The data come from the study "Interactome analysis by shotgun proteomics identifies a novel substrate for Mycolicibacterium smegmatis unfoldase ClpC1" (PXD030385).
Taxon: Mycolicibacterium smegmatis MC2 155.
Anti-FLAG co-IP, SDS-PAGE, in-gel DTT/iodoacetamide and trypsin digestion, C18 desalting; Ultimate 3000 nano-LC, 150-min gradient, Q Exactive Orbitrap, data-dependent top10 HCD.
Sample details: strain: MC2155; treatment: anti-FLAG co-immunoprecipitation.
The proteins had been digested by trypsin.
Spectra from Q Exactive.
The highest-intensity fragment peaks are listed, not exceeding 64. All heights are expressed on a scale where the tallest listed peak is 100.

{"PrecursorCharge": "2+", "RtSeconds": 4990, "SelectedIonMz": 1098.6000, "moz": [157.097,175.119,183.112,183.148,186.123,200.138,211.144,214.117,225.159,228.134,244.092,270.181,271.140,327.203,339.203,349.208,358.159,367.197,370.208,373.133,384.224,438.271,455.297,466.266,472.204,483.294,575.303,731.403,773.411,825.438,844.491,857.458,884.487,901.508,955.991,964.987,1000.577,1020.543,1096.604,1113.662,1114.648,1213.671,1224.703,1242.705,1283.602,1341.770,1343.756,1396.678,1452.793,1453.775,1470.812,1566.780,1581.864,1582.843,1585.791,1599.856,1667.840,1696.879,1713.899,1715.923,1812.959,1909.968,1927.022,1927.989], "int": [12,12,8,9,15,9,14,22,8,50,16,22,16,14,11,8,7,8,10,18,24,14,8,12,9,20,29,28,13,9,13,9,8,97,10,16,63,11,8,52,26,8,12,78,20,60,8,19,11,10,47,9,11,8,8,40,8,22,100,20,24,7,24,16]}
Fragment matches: y3 = 349.208, y5 = 575.303, y6 = 731.403, y7 = 844.491, y8 = 901.508, y9 = 1000.577, y10 = 1113.662, y11 = 1242.705, y12 = 1341.770, y13 = 1470.812, y14 = 1599.856, y15 = 1713.899, y15²⁺ = 857.458, y16 = 1812.959, y17 = 1927.022, y18²⁺ = 1020.543, b2 = 157.097, b3 = 270.181, b4 = 384.224, b5 = 483.294, y8-NH3 = 884.487, y11-H2O = 1224.703, y13-H2O = 1452.793, y13-NH3 = 1453.775, y14-NH3 = 1582.843, y15-NH3 = 1696.879, y17-NH3 = 1909.968, b4-NH3 = 367.197, b5-NH3 = 466.266, a5 = 455.297, internal-NV-CO = 186.123, internal-IN-CO = 200.138, internal-NV = 214.117, internal-IN = 228.134, internal-NE = 244.092, internal-VIN = 327.203, internal-EEV = 358.159, internal-NEE = 373.133, internal-VNEE = 472.204
Match: GVINVNEEVEIVGIRPETTK - 0.99
Formula: C95H162N26O33; Mass error: +2.6 ppm; Explained intensity: 77%; Bond coverage: 15 of 19; Protein match: Elongation factor Tu (tuf, A0QS98); Residues: 236-255; Order not shown by the fragments: G1-V2, P16-E17, T18-K20